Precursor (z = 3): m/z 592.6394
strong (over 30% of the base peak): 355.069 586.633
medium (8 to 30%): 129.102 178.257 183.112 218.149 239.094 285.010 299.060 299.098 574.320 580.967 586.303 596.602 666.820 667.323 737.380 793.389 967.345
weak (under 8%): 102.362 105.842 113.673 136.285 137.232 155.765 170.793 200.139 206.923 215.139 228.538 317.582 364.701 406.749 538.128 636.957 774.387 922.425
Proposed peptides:
#1 QVSKPVDVENDAAM(ox)KK isolated at M+1 | probable
Share of listed intensity explained: 29%; Observed mass: 1774.896 Da (M+1 peak)
Identified fragments:
793.389 y7
922.425 y8 +E
666.820 y12(2+)
774.387 y14(2+) +SK
129.102 y1-H2O
737.380 b7-NH3
200.139 a2
586.303 parent-H2O(3+)
586.633 parent-NH3(3+)
667.323 y12(2+) M+1

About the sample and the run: Conditions of this sample: organism: Saccharomyces cerevisiae. Proteolysis: trypsin. Precursors were fragmented using HCD.